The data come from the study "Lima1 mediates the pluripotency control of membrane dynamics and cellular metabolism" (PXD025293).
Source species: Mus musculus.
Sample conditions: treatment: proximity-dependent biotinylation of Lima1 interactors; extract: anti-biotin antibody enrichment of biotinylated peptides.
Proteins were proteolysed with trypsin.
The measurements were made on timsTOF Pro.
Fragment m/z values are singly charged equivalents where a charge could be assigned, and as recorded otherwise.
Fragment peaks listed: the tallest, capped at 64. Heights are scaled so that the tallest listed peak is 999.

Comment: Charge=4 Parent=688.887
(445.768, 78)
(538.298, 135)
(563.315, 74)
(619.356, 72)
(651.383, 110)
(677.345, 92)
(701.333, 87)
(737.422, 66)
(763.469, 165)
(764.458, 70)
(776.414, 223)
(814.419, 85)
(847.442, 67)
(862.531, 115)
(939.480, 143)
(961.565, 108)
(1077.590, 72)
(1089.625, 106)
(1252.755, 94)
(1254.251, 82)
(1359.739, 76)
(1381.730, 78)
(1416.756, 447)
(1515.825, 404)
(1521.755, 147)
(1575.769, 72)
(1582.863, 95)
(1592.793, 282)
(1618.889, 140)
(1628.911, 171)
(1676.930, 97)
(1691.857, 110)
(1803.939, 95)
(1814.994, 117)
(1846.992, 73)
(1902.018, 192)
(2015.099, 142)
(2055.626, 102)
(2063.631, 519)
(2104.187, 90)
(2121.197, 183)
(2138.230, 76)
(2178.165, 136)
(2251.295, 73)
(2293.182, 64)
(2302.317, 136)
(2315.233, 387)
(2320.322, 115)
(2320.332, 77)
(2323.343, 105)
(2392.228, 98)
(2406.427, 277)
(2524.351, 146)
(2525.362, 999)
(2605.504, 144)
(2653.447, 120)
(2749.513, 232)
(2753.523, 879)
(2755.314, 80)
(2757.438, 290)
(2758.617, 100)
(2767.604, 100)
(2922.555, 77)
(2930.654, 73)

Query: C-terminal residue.
Arginine, i.e. R.

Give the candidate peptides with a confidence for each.
VKPLHYISWLVGHEGKGSILSYLR
Reliability: very high
Could also be: none found

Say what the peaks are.
538.298 [y4]; 619.356 [b10(2+)]; 651.383 [y5]; 764.458 [y6]; 1359.739 [y12]; 1416.756 [y13]; 1515.825 [y14]; 1628.911 [y15]; 1814.994 [y16]; 1902.018 [b17]; 2015.099 [y18]; 2178.165 [y19]; 2315.233 [y20]; 2525.362 [y22]; 2653.447 [y23]

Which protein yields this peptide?
Nardilysin (Nrdc, Q8BHG1), residues 466 to 489.

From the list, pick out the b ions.
b10 and b17.